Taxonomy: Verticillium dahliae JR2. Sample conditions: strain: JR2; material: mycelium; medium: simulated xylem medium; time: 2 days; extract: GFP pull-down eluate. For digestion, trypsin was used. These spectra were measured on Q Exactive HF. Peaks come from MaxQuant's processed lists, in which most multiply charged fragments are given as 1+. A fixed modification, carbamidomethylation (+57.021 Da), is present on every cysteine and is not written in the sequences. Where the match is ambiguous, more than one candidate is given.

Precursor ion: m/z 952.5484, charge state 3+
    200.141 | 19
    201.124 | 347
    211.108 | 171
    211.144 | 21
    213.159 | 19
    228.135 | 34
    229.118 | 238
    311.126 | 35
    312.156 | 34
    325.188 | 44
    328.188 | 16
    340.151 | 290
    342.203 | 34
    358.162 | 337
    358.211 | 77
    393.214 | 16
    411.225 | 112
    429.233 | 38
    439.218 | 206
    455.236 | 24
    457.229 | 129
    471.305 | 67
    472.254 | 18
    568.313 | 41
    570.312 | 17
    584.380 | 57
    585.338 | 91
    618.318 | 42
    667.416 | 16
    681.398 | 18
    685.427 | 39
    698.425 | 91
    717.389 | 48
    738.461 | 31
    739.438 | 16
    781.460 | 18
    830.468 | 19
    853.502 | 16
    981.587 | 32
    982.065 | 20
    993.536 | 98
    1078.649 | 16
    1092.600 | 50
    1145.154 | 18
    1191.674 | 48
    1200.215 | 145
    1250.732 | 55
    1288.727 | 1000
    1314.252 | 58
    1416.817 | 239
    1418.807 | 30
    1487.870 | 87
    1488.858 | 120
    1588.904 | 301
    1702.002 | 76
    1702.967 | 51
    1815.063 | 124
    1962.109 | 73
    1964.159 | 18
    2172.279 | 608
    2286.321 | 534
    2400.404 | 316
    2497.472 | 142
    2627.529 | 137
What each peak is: y5 = 618.32 | y6 = 717.39 | y7 = 830.47 | y8 = 993.54 | y9 = 1092.60 | y10 = 1191.67 | y11 = 1288.73 | y12 = 1416.82 | y13 = 1487.87 | y14 = 1588.90 | y15 = 1702.00 | y16 = 1815.06 | y17 = 1962.11 | y17²⁺ = 981.59 | y19 = 2172.28 | y20 = 2286.32 | y21²⁺ = 1200.22 | y23 = 2627.53 | y23²⁺ = 1314.25 | b2 = 229.12 | b3 = 358.16 | b4 = 457.23 | b5 = 570.31 | b2-H2O = 211.11 | b3-H2O = 340.15 | b4-H2O = 439.22 | a2 = 201.12 | a4 = 429.23 | int AK = 200.14 | int PL = 211.14 | int VI = 213.16 | int IN = 228.14 | int INP = 325.19 | int VEV = 328.19 | int EVI = 342.20 | int PLF = 358.21 | int NPLF = 472.25 | int PLFLL = 584.38 | int PLFLLT = 685.43
Possible sequences: {"EVEVINPLFLLTAKPVVYLVNLSER": "confident, 99%"}
Share of listed intensity explained: 81%
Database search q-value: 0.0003
Species: Verticillium dahliae
Precursor neutral mass: 2854.623 Da
Residues whose order the peaks leave open: E1-V2, P7-L8, N21-R25